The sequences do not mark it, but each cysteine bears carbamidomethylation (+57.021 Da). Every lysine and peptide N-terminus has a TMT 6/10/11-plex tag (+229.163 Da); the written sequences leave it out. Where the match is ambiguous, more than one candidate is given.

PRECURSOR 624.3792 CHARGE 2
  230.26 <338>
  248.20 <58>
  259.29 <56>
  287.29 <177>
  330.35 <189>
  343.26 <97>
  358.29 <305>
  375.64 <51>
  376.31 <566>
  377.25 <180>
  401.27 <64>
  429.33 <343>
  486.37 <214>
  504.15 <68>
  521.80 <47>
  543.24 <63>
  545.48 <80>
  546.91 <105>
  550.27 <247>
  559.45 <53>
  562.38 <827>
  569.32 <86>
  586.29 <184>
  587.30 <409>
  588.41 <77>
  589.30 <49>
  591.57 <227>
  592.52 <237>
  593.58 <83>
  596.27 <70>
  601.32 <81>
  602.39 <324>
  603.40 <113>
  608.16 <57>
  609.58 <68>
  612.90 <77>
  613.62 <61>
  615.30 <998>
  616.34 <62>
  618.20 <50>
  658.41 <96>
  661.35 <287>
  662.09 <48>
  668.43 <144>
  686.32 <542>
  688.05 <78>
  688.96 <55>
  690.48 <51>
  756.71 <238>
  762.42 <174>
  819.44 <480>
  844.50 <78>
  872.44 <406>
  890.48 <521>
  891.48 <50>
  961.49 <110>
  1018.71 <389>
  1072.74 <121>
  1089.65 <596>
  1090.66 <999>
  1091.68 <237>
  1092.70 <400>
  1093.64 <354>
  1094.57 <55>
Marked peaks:
mz,ion
376.31,y1
562.38,y2
661.35,y3
762.42,y4
819.44,y5
890.48,y6
961.49,y7
287.29,b1
358.29,b2
429.33,b3
486.37,b4
587.30,b5
686.32,b6
872.44,b7
569.32,b5-18
668.43,b6-18
259.29,a1
401.27,a3
658.41,a6
844.50,a7
615.30,parent-18^2
377.25,y1 13C
588.41,b5 13C
891.48,y6 13C
Leading candidate: GAAGTVWK
How sure: very strong
Mods: only the fixed ones | Formula: C52[13C]8H96N12[15N]2O14 | Calculated mass: 1246.7440 Da | Cleavages seen: 7 of 7 | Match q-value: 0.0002 | Source protein: Serine/threonine-protein kinase sepA (PAPYR_5555, A0ABQ8UH66) | Species: Paratrimastix pyriformis | Residues whose order the peaks leave open: none

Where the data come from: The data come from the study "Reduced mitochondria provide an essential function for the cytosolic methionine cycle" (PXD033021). The sample analysed here came from Paratrimastix pyriformis. Experimental condition: material: cells; tmt channels: differential centrifugation subcellular fractions (LOPIT). The protease used was trypsin. Spectra from Orbitrap Fusion, fragmentation method CID. Fragments were measured at unit resolution, so match them within 0.5 m/z.